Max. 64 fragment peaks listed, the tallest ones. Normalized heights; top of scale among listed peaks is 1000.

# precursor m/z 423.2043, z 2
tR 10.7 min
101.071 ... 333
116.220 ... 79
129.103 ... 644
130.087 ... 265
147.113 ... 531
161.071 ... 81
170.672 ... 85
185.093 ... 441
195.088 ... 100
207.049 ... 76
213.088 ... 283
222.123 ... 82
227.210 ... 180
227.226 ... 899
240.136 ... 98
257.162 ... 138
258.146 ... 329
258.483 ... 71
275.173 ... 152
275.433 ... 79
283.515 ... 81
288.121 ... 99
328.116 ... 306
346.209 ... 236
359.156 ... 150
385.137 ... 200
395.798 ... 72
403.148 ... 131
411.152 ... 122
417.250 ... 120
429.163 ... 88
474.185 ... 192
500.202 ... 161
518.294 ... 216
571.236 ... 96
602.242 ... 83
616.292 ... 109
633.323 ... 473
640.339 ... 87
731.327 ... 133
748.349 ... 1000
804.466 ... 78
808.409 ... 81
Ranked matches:
#1 PDDTAAQK (99%)
PTMs: none
Formula: C34H56N10O15
Calculated mass: 844.3927 Da
Mass error: +1.6 ppm
Intensity explained: 71%
Precursor neutral mass: 844.394 Da
Residues whose order the peaks leave open: none
Annotation:
- imm. Q, 101.07
- y1-H2O, 129.10
- y1-NH3, 130.09
- y1, 147.11
- a2, 185.09
- b2, 213.09
- y2-H2O, 257.16
- y2-NH3, 258.15
- y2, 275.17
- int DTA, 288.12
- b3, 328.12
- y3, 346.21
- int DTAA, 359.16
- int DDTA, 403.15
- b4-H2O, 411.15
- y4, 417.25
- b4, 429.16
- b5, 500.20
- y5, 518.29
- b6, 571.24
- y6-NH3, 616.29
- y6, 633.32
- y7-NH3, 731.33
- y7, 748.35

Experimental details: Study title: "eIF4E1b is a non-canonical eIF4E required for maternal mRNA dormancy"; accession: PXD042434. The sample under study is from Danio rerio. enzyme=trypsin. Fragmentation was carried out by HCD.